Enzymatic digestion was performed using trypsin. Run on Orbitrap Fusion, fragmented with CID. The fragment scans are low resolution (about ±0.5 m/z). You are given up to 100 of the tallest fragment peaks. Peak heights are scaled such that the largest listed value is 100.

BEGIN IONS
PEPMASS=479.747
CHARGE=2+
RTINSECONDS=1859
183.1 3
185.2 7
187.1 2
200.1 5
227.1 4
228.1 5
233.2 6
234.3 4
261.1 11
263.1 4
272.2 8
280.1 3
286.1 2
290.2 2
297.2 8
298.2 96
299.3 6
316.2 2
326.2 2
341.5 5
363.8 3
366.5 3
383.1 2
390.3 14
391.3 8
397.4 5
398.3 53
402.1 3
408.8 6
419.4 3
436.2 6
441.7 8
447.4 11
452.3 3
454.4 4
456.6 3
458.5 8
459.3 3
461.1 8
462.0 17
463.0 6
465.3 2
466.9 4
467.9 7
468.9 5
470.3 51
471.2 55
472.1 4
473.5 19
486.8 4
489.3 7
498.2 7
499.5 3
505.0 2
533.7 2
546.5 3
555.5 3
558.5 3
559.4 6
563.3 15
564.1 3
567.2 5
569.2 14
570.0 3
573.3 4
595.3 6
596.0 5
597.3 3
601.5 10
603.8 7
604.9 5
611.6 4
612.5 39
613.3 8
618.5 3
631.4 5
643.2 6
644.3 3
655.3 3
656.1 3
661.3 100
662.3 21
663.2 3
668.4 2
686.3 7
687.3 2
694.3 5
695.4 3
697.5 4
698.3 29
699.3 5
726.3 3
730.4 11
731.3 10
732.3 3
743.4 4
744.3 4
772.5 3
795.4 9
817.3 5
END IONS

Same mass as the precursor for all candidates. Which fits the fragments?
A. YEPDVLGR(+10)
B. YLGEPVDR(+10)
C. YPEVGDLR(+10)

C, sequence YPEVGDLR(+10).

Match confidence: very strong, 99%
Fragment ions:
185.2 y1
233.2 a2
261.1 b2
298.2 y2
390.3 b3
398.3 y7(2+)
452.3 y4-18
470.3 y4
489.3 b4
569.2 y5
643.2 b6-18
644.3 b6-18 iso1
661.3 b6
662.3 b6 iso1
698.3 y6
699.3 y6 iso1
795.4 y7